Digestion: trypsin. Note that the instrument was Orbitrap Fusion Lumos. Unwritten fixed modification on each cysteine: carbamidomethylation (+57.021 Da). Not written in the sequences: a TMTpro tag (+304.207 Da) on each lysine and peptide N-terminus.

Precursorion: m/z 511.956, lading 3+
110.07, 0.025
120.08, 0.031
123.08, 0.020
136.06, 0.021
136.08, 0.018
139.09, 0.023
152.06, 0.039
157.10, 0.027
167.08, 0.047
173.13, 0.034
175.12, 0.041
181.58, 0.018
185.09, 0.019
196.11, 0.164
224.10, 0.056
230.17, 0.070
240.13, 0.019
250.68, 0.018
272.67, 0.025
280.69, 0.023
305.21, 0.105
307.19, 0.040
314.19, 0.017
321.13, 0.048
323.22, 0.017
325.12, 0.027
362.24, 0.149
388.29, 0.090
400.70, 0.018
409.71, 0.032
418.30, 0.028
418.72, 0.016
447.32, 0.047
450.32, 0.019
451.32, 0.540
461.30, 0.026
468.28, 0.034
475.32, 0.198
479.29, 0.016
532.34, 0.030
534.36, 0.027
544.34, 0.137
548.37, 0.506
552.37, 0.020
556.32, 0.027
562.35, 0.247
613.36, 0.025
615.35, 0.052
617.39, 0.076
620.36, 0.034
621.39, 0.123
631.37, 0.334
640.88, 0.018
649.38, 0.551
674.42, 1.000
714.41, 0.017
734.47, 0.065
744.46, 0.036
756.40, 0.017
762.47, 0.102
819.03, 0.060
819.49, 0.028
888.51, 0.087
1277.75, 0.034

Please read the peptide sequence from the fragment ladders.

Charge 3+ and m/z 511.956 put the neutral mass of the precursor at 1532.846 Da.

b-ion ladder, read starting at the N-terminus, from a single proton (1.007):
b1 362.24: +361.23 = G with the terminal +304.21
b2 475.32: +113.08 = L/I
b3 562.35: +87.03 = S
b4 649.38: +87.03 = S
b5 762.47: +113.09 = L/I
b6 819.49: +57.02 = G
How far from the last b ion to MH+ minus water? 696.35 = a gap, not read here

The steps fix GLSSLG(696.35 Da), where a mass stands for residues that they leave open. L = Leu or Ile.

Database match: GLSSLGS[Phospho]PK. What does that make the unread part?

Gap 696.35 -> S[Phospho]PK[TMTpro] (696.353)
Total: 1532.846 Da calculated, 1532.846 Da from the precursor.

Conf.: 99%
Peaks accounted for: 305.21 -> intact tag, 362.24 -> b1, 447.32 -> a2, 451.32 -> y1, 475.32 -> b2, 534.36 -> a3, 544.34 -> b3-H2O, 548.37 -> y2, 562.35 -> b3, 617.39 -> y3-H3PO4, 621.39 -> a4, 631.37 -> b4-H2O, 649.38 -> b4, 674.42 -> y4-H3PO4, 734.47 -> a5, 744.46 -> b5-H2O, 762.47 -> b5, 819.49 -> b6, 888.51 -> b7-H3PO4